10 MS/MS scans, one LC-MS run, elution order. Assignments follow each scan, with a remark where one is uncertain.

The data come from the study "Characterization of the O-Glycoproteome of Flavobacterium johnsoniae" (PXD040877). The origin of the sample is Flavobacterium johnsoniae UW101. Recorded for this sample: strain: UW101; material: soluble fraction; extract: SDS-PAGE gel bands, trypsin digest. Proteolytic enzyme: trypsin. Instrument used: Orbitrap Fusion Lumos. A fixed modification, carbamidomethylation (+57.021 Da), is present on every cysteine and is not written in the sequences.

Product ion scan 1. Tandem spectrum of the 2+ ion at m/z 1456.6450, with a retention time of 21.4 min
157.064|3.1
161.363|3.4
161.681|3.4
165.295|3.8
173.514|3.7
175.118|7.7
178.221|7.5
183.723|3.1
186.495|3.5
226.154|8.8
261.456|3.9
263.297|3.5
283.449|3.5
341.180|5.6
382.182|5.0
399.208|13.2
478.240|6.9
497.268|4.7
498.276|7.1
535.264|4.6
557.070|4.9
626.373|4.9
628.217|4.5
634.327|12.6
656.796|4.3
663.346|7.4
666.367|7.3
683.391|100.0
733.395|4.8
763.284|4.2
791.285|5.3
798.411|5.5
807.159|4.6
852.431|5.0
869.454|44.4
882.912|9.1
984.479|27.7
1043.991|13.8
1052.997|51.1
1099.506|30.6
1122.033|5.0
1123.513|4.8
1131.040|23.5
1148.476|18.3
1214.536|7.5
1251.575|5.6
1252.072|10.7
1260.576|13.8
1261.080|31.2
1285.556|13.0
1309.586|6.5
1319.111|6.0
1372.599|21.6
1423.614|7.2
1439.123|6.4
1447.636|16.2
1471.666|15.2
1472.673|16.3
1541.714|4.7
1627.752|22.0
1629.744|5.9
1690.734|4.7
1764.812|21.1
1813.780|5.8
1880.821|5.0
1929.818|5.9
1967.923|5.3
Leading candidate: YNN[+0.9840]GSDGVPKDHGVVSADDDADGKVHSR
Confidence in the match: 0.90
Other contenders: YN[+0.9840]NGSDGVPKDHGVVSADDDADGKVHSR (prob. 0.10)
Positional isomers that this scan does not fully resolve.
Observed mass: 2911.275 Da
Interpreted peaks (top candidate): 175.12 = y1; 226.15 = internal-PK; 341.18 = internal-PKD; 382.18 = y3-NH3; 399.21 = y3; 478.24 = internal-PKDH; 498.28 = y4; 626.37 = y5; 634.33 = internal-PKDHGV; 666.37 = y6-NH3; 683.39 = y6; 791.29 = b8-NH3; 798.41 = y7; 852.43 = y8-NH3; 869.45 = y8; 882.91 = y17^2+; 984.48 = y9; 1043.99 = y20-H2O^2+; 1053.00 = y20^2+; 1099.51 = y10; 1122.03 = y22-H2O^2+; 1131.04 = y22^2+; 1148.48 = b11; 1214.54 = y11; 1251.58 = y25-H2O^2+; 1252.07 = y25-NH3^2+; 1260.58 = y25^2+; 1261.08 = y25^2+ iso1; 1309.59 = y26-NH3^2+; 1372.60 = y13; 1423.61 = b14-H2O; 1447.64 = p-H2O^2+; 1471.67 = y14; 1472.67 = y14 iso1; 1764.81 = y17; 1813.78 = b18

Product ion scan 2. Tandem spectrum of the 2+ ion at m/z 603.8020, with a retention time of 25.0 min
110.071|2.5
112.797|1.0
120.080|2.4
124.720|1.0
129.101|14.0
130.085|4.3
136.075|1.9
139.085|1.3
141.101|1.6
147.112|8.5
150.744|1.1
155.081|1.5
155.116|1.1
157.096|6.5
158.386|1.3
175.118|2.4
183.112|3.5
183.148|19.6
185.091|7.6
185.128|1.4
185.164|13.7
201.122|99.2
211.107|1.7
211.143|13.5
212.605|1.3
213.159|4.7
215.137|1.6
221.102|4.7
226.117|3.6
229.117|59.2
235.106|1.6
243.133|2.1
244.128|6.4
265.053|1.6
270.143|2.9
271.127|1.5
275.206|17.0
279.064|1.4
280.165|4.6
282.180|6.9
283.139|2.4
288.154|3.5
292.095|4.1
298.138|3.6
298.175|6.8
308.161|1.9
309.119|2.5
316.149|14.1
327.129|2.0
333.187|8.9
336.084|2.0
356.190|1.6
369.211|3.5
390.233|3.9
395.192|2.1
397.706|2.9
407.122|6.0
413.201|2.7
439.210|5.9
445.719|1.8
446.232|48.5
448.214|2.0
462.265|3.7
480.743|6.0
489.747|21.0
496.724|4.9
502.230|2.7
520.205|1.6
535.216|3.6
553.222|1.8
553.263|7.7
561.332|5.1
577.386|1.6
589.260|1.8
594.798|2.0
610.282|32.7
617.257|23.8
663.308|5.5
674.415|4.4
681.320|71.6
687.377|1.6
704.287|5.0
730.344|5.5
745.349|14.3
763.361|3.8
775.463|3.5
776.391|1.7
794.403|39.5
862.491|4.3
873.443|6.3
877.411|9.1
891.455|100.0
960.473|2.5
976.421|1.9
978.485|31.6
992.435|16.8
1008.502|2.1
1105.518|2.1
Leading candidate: DLSPLAGM[+31.9898]DKK
Confidence in the match: 0.90
Other contenders: none
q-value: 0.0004; Observed mass: 1205.589 Da
Interpreted peaks: 129.10 = y1-H2O; 130.09 = y1-NH3; 147.11 = y1; 157.10 = internal-SP-CO; 183.15 = internal-PL-CO; 185.09 = internal-SP; 185.13 = internal-LA; 201.12 = a2; 211.11 = b2-H2O; 211.14 = internal-PL; 229.12 = b2; 244.13 = internal-DK; 275.21 = y2; 279.06 = internal-M[+31.9898]D; 280.17 = internal-LSP-H2O; 282.18 = internal-PLA; 288.15 = a3; 292.10 = internal-AGM[+31.9898]; 298.14 = b3-H2O; 298.18 = internal-LSP; 316.15 = b3; 336.08 = internal-GM[+31.9898]D; 369.21 = internal-SPLA; 390.23 = y3; 395.19 = b4-H2O; 397.71 = y7^2+; 407.12 = internal-AGM[+31.9898]D; 413.20 = b4; 446.23 = y8^2+; 480.74 = y9-H2O^2+; 489.75 = y9^2+; 502.23 = internal-PLAGM[+31.9898]; 553.26 = y4; 594.80 = p-H2O^2+; 610.28 = y5; 617.26 = internal-PLAGM[+31.9898]D; 663.31 = y6-H2O; 681.32 = y6; 776.39 = y7-H2O; 794.40 = y7; 873.44 = y8-H2O; 891.46 = y8; 960.47 = y9-H2O; 978.49 = y9

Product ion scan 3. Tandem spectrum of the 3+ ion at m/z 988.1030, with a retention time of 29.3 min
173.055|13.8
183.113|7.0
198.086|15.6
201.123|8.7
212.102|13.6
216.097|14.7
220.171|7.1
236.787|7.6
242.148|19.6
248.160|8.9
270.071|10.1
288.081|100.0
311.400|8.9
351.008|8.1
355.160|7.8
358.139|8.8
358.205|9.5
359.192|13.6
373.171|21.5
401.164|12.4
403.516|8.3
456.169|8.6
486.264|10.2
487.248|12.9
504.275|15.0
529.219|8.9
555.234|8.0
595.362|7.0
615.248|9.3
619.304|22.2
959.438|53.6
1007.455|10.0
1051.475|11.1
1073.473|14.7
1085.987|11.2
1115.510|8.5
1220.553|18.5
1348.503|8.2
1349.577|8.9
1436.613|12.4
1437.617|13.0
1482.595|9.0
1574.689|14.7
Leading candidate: N[+0.9840]GDIQVM[+15.9949]SAGTGIQHSEFNPNEDQQTK
Confidence in the match: 0.85
Other contenders: anything else (prob. 0.15)
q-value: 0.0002; Observed mass: 2961.287 Da
Interpreted peaks: 173.06 = b2; 198.09 = internal-SAG-H2O; 212.10 = internal-NP; 216.10 = internal-SAG; 242.15 = internal-IQ; 248.16 = y2; 270.07 = b3-H2O; 288.08 = b3; 358.21 = y3-H2O; 359.19 = y3-NH3; 373.17 = a4; 401.16 = b4; 456.17 = internal-PNED; 486.26 = y4-H2O; 487.25 = y4-NH3; 504.28 = y4; 529.22 = b5; 619.30 = y5; 959.44 = y8; 1073.47 = y9; 1085.99 = y20-NH3^2+; 1220.55 = y10; 1349.58 = y11; 1436.61 = y12; 1437.62 = y12 iso1

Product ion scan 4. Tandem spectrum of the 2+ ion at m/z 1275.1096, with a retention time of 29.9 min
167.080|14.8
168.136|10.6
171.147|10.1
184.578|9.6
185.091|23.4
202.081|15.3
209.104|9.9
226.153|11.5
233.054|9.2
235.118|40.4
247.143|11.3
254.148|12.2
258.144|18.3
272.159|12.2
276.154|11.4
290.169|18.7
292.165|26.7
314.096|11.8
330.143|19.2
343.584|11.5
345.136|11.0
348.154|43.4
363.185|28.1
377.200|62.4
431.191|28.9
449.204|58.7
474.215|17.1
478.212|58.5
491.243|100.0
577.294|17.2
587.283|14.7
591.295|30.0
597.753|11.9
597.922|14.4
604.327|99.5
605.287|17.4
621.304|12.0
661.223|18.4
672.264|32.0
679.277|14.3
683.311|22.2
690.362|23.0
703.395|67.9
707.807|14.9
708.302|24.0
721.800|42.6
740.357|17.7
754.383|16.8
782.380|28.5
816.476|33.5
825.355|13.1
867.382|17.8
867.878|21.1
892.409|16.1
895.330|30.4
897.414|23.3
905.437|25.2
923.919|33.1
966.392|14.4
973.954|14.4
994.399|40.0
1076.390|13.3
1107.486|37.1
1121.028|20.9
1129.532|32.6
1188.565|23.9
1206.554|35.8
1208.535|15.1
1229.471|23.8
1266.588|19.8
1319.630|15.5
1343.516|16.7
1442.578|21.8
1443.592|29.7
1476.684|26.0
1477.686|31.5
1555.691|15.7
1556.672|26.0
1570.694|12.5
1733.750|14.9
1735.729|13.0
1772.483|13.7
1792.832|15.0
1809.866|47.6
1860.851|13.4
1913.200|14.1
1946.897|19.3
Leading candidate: YKPSYTPHVDCGDNVIVINSE[+14.0157]K
Confidence in the match: 0.35
Other contenders: anything else (prob. 0.65)
Observed mass: 2548.205 Da
Interpreted peaks: 272.16 = y2-H2O; 290.17 = y2; 292.17 = b2; 330.14 = internal-PSY-H2O; 345.14 = internal-NSE[+14.0157]; 348.15 = internal-PSY; 377.20 = y3; 449.20 = internal-PSYT; 474.22 = y4-NH3; 491.24 = y4; 604.33 = y5; 621.30 = b5-H2O; 683.31 = internal-PSYTPH; 703.40 = y6; 740.36 = b6; 816.48 = y7; 867.38 = b15^2+; 867.88 = b15^2+ iso1; 905.44 = y16^2+; 923.92 = b16^2+; 1121.03 = y20-NH3^2+; 1129.53 = y20^2+; 1188.57 = b10; 1266.59 = p-NH3^2+; 1476.68 = y13; 1477.69 = y13 iso1; 1733.75 = b15; 1792.83 = y16-NH3; 1809.87 = y16

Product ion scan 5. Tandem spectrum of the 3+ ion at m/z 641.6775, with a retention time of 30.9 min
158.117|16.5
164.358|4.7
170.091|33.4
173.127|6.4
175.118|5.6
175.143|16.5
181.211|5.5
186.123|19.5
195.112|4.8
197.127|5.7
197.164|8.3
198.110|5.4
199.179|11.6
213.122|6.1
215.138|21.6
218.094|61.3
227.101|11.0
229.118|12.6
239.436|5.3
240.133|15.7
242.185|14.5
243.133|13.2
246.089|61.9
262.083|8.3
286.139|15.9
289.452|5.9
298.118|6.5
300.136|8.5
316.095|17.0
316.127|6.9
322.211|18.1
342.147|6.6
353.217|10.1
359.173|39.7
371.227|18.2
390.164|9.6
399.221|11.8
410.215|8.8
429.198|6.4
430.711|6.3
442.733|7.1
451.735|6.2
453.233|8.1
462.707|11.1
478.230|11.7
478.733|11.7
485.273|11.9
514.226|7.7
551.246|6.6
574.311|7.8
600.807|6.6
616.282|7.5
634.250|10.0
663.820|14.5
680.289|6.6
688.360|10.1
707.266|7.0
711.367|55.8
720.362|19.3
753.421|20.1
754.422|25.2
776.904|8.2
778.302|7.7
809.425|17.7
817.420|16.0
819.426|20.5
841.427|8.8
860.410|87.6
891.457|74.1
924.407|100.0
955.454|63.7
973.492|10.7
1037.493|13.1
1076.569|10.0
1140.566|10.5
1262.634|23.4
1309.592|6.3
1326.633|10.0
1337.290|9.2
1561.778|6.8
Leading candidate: unidentified
Observed mass: 1922.011 Da

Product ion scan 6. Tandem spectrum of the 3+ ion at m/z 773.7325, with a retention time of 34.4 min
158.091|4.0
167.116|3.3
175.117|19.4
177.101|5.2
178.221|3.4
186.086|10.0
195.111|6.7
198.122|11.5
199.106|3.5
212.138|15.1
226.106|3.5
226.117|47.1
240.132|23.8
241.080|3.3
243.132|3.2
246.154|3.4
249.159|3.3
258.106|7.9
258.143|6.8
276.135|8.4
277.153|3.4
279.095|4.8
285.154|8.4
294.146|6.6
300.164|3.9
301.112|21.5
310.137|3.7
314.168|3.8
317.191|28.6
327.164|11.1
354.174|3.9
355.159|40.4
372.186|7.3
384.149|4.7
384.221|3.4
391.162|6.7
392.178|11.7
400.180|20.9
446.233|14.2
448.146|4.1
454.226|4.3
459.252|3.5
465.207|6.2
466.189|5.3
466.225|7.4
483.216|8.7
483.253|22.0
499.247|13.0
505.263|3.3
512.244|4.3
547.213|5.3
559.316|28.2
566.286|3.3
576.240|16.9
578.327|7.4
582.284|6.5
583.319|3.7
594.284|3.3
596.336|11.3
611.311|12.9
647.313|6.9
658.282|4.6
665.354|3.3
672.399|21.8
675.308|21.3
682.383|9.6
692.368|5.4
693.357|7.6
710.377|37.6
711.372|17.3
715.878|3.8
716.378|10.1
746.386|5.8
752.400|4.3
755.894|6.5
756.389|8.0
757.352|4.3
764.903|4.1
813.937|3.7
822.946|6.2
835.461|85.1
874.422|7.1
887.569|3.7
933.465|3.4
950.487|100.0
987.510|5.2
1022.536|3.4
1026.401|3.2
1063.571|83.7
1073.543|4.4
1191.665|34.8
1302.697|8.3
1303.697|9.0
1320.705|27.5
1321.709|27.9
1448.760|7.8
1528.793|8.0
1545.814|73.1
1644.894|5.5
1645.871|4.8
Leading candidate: KM[+15.9949]N[+0.9840]GQVVPQEKIDYILEAAR
Confidence in the match: 0.90
Other contenders: none
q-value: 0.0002; Observed mass: 2318.176 Da
Interpreted peaks: 158.09 = y1-NH3; 175.12 = y1; 186.09 = internal-GQ; 198.12 = internal-PQ-CO; 212.14 = b2-CH4SO; 226.12 = internal-PQ; 240.13 = internal-EK-H2O; 243.13 = internal-LE; 246.15 = y2; 249.16 = internal-YI-CO; 258.11 = internal-QE; 258.14 = internal-EK; 276.14 = b2; 277.15 = internal-YI; 279.10 = internal-DY; 285.15 = internal-GQV; 300.16 = y3-NH3; 301.11 = internal-N[+0.9840]GQ; 314.17 = internal-LEA; 317.19 = y3; 327.16 = b3-CH4SO; 355.16 = internal-PQE; 384.22 = internal-GQVV; 391.16 = b3; 392.18 = internal-IDY; 400.18 = internal-N[+0.9840]GQV; 446.23 = y4; 448.15 = internal-M[+15.9949]N[+0.9840]GQ; 454.23 = internal-VPQE; 483.25 = internal-PQEK; 505.26 = internal-IDYI; 512.24 = b5-CH4SO; 559.32 = y5; 576.24 = b5; 596.34 = y10^2+; 611.31 = b6-CH4SO; 647.31 = a6; 658.28 = b6-NH3; 672.40 = y6; 675.31 = b6; 710.38 = b7-CH4SO; 715.88 = y12-H2O^2+; 716.38 = y12-NH3^2+; 752.40 = p-CH4SO^3+; 757.35 = b7-NH3; 764.90 = y13-NH3^2+; 813.94 = y14-H2O^2+; 822.95 = y14^2+; 835.46 = y7; 933.47 = y8-NH3; 950.49 = y8; 1022.54 = y18^2+; 1063.57 = y9; 1191.67 = y10; 1302.70 = y11-H2O; 1303.70 = y11-H2O iso1; 1320.71 = y11; 1321.71 = y11 iso1; 1448.76 = y12; 1528.79 = y13-NH3; 1545.81 = y13; 1644.89 = y14

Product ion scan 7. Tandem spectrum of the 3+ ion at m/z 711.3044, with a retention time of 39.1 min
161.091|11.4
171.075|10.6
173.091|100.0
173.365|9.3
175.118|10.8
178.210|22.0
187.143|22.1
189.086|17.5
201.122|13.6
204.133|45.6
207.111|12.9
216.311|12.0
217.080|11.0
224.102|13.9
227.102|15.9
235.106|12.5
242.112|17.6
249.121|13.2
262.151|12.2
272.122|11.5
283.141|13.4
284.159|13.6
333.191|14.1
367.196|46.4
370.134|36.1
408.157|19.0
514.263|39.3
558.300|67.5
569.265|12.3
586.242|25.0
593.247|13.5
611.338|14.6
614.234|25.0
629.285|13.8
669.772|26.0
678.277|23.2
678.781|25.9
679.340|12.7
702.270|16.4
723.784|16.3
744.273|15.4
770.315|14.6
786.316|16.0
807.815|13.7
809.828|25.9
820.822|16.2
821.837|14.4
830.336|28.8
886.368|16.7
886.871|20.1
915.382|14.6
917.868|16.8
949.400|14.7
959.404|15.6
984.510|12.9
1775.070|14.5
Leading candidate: TASTLSTDIENANFDFYGK, carrying a calcium ion in place of two protons (+37.947 Da) at an undetermined site
Confidence in the match: 0.40
Other contenders: anything else (prob. 0.60)
Observed mass: 2130.891 Da
Interpreted peaks: 173.09 = b2; 204.13 = y2; 242.11 = b3-H2O; 249.12 = y4-NH3^2+; 367.20 = y3; 514.26 = y4; 629.29 = y5; 669.77 = y11-NH3^2+; 678.28 = y11^2+; 678.78 = y11^2+ iso1; 786.32 = y13^2+; 820.82 = y14-H2O^2+; 886.37 = y15^2+; 886.87 = y15^2+ iso1

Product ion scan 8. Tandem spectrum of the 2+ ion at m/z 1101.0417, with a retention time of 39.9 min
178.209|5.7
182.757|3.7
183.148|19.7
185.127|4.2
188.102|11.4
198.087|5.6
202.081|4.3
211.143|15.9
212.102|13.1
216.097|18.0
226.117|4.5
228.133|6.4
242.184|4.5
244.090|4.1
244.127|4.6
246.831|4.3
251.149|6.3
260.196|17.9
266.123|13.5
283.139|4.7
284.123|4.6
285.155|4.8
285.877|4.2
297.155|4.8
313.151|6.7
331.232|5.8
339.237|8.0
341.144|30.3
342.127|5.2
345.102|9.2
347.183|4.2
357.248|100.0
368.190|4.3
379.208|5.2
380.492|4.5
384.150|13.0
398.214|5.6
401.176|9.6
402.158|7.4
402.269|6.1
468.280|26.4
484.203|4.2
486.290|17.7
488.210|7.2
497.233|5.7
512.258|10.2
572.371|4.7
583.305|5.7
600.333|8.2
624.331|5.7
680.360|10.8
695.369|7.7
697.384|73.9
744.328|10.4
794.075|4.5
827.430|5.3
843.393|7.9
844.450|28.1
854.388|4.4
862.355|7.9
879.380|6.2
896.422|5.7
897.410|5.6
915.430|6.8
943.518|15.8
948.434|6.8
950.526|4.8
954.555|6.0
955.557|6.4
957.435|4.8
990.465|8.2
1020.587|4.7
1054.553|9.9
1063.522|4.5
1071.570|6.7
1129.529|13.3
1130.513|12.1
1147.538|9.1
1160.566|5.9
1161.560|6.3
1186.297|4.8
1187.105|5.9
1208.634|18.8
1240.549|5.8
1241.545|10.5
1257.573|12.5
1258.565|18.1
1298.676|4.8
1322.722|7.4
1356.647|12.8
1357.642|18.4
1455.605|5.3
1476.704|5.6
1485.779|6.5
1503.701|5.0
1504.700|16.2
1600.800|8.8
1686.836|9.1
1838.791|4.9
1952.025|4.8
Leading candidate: NTQGLSDYLHQVFPNEPLK selected as M+1
Confidence in the match: 0.25
Other contenders: NTQGLSDYLHQ[+0.9840]VFPNEPLK (prob. 0.15); anything else (prob. 0.60)
Deamidation and a 13C precursor both add about 1 Da.
Observed mass: 2200.069 Da (M+1 peak)
Interpreted peaks (top candidate): 183.15 = internal-PL-CO; 188.10 = a2; 198.09 = b2-H2O; 211.14 = internal-PL; 212.10 = internal-PN; 216.10 = b2; 228.13 = internal-QV; 242.18 = y2-H2O; 244.09 = internal-NE; 251.15 = internal-LH; 260.20 = y2; 266.12 = internal-HQ; 339.24 = y3-H2O; 341.14 = internal-PNE; 357.25 = y3; 379.21 = internal-LHQ; 384.15 = b4-NH3; 401.18 = b4; 468.28 = y4-H2O; 486.29 = y4; 488.21 = internal-FPNE; 497.23 = b5-NH3; 512.26 = internal-HQVF; 583.31 = y5-NH3; 600.33 = y5; 680.36 = y6-NH3; 697.38 = y6; 827.43 = y7-NH3; 844.45 = y7; 862.36 = b8-NH3; 879.38 = b8; 943.52 = y8; 1054.55 = y9-NH3; 1071.57 = y9; 1129.53 = b10; 1208.63 = y10; 1240.55 = b11-NH3; 1241.55 = b11-NH3 iso1; 1257.57 = b11; 1356.65 = b12; 1357.64 = b12 iso1; 1503.70 = b13; 1504.70 = b13 iso1; 1686.84 = y14

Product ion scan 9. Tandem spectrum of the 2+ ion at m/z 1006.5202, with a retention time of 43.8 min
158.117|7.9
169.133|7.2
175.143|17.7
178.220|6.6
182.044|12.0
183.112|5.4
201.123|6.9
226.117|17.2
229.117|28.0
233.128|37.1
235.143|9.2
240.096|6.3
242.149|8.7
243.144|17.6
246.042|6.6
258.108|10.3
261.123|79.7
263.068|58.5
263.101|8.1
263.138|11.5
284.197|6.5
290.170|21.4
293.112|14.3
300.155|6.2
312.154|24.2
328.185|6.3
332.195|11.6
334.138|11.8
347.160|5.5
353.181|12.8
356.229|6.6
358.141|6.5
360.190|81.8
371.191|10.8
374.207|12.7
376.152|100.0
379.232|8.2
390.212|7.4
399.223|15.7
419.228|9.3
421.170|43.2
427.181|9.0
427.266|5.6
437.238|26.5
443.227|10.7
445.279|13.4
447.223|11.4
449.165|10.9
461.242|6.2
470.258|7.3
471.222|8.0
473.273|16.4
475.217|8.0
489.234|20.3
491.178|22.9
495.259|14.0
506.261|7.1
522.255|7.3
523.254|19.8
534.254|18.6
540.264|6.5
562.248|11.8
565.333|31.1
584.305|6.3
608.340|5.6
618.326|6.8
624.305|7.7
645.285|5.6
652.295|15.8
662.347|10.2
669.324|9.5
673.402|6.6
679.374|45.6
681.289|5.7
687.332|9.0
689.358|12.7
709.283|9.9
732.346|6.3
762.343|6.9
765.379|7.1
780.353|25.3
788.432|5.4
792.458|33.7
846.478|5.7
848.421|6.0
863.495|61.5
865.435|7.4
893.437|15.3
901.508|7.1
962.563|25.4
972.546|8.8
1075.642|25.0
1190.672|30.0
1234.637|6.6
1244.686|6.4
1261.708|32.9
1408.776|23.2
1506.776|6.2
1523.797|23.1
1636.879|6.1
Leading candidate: unknown
Observed mass: 2011.026 Da

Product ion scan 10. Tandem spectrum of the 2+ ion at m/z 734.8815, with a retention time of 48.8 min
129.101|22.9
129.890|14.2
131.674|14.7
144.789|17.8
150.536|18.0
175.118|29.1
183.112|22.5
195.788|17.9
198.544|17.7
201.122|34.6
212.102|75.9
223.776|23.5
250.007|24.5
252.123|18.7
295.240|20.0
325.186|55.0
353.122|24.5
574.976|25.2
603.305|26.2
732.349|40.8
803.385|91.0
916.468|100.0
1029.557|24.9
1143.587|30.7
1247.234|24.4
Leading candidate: DLPNLLAEVE[+14.0157]EGR
Confidence in the match: 0.45
Other contenders: DLPNLLAEVEE[+14.0157]GR (prob. 0.45); anything else (prob. 0.10)
Positional isomers that this scan does not fully resolve.
Observed mass: 1467.748 Da
Interpreted peaks (top candidate): 175.12 = y1; 201.12 = a2; 212.10 = internal-PN; 325.19 = internal-LPN; 603.31 = y5; 732.35 = y6; 803.39 = y7; 916.47 = y8; 1029.56 = y9; 1143.59 = y10